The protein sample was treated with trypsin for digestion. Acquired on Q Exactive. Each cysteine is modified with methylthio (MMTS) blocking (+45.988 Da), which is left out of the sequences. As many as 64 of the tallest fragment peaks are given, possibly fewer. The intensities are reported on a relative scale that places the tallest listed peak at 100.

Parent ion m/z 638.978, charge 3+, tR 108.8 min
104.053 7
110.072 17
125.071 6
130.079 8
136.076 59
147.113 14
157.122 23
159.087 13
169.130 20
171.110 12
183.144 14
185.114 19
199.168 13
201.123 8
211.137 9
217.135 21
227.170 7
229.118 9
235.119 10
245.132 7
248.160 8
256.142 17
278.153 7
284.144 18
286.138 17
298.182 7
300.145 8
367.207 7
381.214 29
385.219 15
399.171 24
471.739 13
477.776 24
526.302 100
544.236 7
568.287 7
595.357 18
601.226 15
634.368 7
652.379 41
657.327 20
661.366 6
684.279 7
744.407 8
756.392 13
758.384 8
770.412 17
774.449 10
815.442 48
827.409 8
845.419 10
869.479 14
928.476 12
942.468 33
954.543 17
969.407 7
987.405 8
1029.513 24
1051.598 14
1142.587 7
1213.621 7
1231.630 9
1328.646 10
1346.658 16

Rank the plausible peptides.
1. IGDPWDSDTLYGPLHTK	very strong, 99%

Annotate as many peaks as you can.
y1 147.11
y2 248.16
y3 385.22
y5 595.36
y5^2 298.18
y6 652.38
y7 815.44
y11 1231.63
y12 1346.66
b2 171.11
b3 286.14
b9 987.41
y3-H2O 367.21
y6-H2O 634.37
y11-H2O 1213.62
y12-H2O 1328.65
int(PWDSD) 601.23
imm H 110.07
imm Y 136.08

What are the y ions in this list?
y1, y2, y3, y5, y6, y7, y11 and y12.

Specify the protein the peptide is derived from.
Alpha-aminoadipic semialdehyde dehydrogenase (ALDH7A1, A0A8V0X4A6), residues 356 to 372.

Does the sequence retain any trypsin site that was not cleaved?
Zero missed sites.

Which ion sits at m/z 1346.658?
Identity of m/z 1346.658: y12 - the last 12 residues (DSDTLYGPLHTK), charge 1+.